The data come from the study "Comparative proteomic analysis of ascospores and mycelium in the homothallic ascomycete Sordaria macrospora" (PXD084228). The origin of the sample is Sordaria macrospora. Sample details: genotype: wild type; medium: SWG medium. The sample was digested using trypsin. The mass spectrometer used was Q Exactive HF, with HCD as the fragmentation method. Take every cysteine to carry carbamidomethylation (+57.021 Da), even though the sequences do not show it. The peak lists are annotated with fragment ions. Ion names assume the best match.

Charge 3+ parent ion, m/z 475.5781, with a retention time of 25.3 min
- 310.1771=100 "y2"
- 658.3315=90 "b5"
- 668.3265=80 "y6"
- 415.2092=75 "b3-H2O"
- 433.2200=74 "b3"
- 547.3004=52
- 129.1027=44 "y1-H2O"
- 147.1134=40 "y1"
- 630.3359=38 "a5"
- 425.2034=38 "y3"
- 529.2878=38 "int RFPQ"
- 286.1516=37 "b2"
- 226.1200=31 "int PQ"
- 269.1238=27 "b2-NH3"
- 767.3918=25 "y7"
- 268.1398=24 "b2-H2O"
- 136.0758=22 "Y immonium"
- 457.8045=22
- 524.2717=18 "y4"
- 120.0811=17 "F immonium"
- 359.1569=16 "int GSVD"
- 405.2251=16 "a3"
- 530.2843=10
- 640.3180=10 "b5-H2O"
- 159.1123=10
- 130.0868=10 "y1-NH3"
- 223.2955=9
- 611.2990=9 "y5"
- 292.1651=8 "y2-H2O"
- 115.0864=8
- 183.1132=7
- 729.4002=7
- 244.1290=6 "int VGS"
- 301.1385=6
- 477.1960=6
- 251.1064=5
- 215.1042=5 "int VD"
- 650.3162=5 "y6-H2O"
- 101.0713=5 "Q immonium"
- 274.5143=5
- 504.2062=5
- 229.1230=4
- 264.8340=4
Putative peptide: ERFPQVGSVDYK
Probability correct: 99%
Elemental formula: C64H97N17O20 | Precursor error: +2.0 ppm | Explained intensity: 85% | From protein: Rieske domain-containing protein (SMACR_07575, A0A8S8ZZE5) | Location: 440-451 | Protein's organism: Sordaria macrospora | Order not shown by the fragments: E1-R2, P4-Q5